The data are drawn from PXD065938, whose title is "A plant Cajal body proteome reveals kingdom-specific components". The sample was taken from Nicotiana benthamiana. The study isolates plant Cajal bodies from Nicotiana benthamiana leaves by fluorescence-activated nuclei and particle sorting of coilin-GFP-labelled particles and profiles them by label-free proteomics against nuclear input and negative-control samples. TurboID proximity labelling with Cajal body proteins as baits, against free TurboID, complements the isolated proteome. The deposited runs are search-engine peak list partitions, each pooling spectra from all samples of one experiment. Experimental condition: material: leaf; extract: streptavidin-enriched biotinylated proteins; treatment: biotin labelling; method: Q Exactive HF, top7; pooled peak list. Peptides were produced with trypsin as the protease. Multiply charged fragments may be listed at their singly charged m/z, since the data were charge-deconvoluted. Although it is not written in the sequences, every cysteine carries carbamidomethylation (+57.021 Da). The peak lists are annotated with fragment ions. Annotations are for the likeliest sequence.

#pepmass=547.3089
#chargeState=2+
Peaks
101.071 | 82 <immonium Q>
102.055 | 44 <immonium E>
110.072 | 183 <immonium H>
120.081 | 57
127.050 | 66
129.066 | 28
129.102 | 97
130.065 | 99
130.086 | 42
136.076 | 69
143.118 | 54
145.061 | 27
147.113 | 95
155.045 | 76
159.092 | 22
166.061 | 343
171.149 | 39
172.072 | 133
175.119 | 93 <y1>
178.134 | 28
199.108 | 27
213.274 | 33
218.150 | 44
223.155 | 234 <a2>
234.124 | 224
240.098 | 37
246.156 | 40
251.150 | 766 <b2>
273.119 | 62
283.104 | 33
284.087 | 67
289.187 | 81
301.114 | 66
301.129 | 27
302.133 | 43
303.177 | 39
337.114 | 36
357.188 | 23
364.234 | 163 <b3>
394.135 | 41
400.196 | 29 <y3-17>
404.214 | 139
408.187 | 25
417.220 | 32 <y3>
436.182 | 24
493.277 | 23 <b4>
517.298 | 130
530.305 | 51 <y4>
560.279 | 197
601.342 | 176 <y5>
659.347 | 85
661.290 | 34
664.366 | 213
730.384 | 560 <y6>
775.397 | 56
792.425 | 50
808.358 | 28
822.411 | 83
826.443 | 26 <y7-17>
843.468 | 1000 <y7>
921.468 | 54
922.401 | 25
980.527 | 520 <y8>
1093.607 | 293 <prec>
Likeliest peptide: IHIEALQNR
Assignment confidence: confident
Formula: C47H80N16O14 | Theoretical neutral mass: 1092.6040 Da | Mass error: -0.7 ppm | Bonds covered: 7 of 8 | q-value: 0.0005 | Order not fixed by the main ion series: Q7-N8